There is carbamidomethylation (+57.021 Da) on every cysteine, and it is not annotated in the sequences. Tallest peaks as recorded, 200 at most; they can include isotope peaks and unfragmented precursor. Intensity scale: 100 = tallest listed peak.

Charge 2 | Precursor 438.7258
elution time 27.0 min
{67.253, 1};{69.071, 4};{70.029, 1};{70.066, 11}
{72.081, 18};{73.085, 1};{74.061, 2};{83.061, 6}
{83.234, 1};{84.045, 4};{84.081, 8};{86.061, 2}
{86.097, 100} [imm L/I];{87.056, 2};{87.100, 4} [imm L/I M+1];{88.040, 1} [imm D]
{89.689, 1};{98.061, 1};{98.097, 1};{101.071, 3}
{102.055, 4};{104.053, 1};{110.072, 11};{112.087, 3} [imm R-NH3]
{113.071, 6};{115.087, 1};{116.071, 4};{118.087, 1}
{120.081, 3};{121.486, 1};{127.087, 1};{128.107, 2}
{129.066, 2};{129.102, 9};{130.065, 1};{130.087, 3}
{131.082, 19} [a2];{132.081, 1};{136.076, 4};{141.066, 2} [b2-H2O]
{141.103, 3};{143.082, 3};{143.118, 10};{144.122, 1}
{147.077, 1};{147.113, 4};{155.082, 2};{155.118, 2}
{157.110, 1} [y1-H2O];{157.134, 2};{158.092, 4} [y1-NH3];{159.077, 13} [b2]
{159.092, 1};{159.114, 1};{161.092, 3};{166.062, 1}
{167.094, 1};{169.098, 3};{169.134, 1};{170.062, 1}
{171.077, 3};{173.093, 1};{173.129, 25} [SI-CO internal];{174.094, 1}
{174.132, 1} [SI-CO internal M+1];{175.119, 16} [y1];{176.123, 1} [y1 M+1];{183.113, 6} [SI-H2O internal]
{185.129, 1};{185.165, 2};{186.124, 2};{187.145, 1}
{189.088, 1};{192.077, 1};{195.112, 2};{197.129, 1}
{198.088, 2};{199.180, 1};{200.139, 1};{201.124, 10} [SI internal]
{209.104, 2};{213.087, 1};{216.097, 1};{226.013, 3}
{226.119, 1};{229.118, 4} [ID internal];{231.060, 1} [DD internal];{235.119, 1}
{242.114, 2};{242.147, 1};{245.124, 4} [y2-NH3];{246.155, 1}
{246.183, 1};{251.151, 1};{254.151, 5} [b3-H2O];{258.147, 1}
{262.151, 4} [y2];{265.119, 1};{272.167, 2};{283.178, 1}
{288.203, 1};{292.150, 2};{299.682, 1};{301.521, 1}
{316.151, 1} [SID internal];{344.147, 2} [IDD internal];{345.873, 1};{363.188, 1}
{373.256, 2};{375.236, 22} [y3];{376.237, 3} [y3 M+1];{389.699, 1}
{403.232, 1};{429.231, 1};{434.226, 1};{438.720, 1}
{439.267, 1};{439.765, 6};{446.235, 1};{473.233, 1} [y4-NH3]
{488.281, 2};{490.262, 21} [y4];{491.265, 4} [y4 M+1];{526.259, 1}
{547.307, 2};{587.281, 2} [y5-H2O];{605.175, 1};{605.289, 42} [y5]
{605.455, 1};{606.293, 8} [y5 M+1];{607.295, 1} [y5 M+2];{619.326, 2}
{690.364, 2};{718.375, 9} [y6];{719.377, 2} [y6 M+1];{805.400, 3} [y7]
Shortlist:
#1 ASIDDLSR | high
Modified residues: none; Chemical formula: C35H61N11O15; Mass error: +2.5 ppm; Intensity explained: 60%; Bond coverage: 7 of 7; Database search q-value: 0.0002; Observed mass: 875.437 Da; Stretches of unproven order: none

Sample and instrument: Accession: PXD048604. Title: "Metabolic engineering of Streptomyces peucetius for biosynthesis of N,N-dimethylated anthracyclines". The sample originates from Streptomyces peucetius subsp. caesius. Enzyme: trypsin. Instrument: Q Exactive HF, HCD.